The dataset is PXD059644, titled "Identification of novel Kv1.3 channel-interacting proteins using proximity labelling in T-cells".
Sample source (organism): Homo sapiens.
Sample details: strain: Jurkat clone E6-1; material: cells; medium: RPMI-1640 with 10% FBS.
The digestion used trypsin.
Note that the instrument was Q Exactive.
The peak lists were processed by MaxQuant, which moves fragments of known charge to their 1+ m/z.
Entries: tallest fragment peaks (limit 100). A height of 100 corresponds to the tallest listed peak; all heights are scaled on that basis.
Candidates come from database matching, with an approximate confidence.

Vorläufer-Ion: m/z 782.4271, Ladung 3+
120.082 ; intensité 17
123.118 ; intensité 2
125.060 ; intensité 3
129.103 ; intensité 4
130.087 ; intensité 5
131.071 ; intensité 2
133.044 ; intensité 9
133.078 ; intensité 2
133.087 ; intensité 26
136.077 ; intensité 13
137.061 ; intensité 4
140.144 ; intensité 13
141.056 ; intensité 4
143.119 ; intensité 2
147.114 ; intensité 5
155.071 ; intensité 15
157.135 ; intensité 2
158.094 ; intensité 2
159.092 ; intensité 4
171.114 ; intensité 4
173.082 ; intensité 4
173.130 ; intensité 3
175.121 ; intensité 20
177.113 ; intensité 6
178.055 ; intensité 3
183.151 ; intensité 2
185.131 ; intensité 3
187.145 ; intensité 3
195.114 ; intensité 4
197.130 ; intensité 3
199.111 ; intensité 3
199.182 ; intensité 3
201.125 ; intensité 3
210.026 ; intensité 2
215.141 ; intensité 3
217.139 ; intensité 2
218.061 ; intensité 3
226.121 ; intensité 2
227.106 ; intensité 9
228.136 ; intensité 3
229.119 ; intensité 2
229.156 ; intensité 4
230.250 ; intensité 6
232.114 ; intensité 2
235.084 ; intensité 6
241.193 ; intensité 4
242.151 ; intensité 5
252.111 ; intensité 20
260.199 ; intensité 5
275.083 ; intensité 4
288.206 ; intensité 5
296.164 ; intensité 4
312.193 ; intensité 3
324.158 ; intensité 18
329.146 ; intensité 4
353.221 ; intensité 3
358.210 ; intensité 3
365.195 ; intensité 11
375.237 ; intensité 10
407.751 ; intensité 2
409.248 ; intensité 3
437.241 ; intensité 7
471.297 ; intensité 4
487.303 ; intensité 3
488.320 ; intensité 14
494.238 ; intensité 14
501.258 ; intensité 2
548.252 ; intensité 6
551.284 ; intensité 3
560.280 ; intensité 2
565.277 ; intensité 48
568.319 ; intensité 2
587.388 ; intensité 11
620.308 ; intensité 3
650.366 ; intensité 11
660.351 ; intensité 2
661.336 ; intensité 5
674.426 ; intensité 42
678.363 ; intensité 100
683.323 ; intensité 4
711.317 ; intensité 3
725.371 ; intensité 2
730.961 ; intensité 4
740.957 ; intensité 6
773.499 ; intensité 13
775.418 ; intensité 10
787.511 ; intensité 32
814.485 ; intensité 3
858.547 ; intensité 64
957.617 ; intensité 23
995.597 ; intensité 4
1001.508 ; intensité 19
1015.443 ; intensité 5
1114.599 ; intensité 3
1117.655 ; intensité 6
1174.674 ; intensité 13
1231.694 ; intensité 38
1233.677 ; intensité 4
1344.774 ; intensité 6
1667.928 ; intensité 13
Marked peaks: 133.04 -> imm. C(cam); 143.12 -> internal IG-CO; 157.14 -> internal AL-CO; 158.09 -> y1-NH3; 171.11 -> internal IG; 173.13 -> internal LS-CO; 175.12 -> y1; 185.13 -> internal AL; 195.11 -> internal PP; 199.11 -> internal PE-CO; 201.13 -> internal LS; 218.06 -> internal GC[Carbamidomethyl]; 227.11 -> internal PE; 228.14 -> internal IGG; 235.08 -> b2-NH3; 252.11 -> b2; 275.08 -> internal GGC[Carbamidomethyl]; 288.21 -> y2; 324.16 -> internal PPE; 358.21 -> y3-NH3; 365.20 -> b3; 375.24 -> y3; 437.24 -> internal LPPE; 471.30 -> y4-NH3; 488.32 -> y4; 494.24 -> b4; 501.26 -> b9(2+); 548.25 -> b5-NH3; 551.28 -> internal PPEIGG; 565.28 -> b5; 587.39 -> y5; 650.37 -> a6; 660.35 -> b6-H2O; 661.34 -> b6-NH3; 674.43 -> y6; 678.36 -> b6; 775.42 -> b7; 787.51 -> y7; 858.55 -> y8; 957.62 -> y9; 1001.51 -> b9; 1114.60 -> b10; 1117.66 -> y10; 1174.67 -> y11; 1231.69 -> y12; 1344.77 -> y13; 1667.93 -> y16
Best candidate: NHLEALPPEIGGC[Carbamidomethyl]VALSVLSLR [very strong, 99%]
Mods: carbamidomethylation on C13; Formula: C103H173N29O31S; Calculated monoisotopic mass: 2344.2573 Da; Protein match: Protein scribble homolog (SCRIB, Q14160); Species: Homo sapiens; Measured neutral mass: 2344.259 Da